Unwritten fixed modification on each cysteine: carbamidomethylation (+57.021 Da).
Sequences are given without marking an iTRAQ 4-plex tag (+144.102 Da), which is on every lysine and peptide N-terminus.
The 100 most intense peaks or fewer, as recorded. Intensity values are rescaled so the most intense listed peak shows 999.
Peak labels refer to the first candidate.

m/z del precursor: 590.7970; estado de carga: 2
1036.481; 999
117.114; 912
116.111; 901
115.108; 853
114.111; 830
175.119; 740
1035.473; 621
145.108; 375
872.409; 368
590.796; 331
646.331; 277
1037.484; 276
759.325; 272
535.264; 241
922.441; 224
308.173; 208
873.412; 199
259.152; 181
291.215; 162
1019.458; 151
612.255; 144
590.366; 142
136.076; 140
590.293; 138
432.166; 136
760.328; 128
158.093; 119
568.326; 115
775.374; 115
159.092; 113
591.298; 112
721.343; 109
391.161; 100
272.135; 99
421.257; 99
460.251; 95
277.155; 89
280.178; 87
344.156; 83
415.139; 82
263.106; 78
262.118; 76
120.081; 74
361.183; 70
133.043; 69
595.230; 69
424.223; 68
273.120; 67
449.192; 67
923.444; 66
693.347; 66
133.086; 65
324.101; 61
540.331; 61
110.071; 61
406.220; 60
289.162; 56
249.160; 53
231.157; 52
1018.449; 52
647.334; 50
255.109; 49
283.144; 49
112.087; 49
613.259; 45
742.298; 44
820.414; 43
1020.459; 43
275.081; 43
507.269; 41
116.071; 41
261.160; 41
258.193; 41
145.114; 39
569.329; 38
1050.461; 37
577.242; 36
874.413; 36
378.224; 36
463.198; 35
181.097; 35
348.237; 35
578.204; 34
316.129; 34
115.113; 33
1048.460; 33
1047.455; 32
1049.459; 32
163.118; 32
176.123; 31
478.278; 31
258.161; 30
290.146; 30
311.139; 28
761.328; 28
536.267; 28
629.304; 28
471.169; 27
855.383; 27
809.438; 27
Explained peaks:
immonium R-NH3	112.087
tag reporter	114.111
tag reporter	115.108
tag reporter	115.113
tag reporter	116.111
tag reporter	117.114
immonium F	120.081
tag ion	145.108
y1-NH3	158.093
immonium W	159.092
y1	175.119
y1 M+1	176.123
a1	231.157
b1	259.152
y2-H2O	272.135
y2-NH3	273.120
y2	290.146
y3-NH3	344.156
y3	361.183
a2	378.224
b2	406.220
y4	460.251
internal-FEW	463.198
a3	507.269
b3	535.264
b3 M+1	536.267
p++	590.796
p++ M+1	591.298
y5-NH3	629.304
y5	646.331
y5 M+1	647.334
a4	693.347
b4	721.343
y6	775.374
b5	820.414
y7	922.441
y7 M+1	923.444
Candidate peptides:
1) NFEWVADR	99%
PTMs: only the fixed ones; Chemical formula: C51[13C]3H77N14[15N]O15; Intensity explained: 54%; Cleavages seen: 7 of 7; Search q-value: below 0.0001; From protein: Bifunctional phosphoribosylaminoimidazole carboxylase/phosphoribosylaminoimidazole succinocarboxamide synthetase (Paics, Q9DCL9); Species: Mus musculus; Precursor neutral mass: 1179.579 Da; Order not shown by the fragments: none

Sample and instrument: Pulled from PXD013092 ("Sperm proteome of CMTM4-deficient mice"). Sample: Mus musculus. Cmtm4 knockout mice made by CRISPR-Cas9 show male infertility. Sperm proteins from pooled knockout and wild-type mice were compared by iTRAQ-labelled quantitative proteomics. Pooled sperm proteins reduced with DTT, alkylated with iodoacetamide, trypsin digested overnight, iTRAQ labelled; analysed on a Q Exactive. Recorded for this sample: material: sperm; itraq mix: Cmtm4 knockout and wild type. The peptides result from digestion with trypsin. The spectra were recorded on Q Exactive.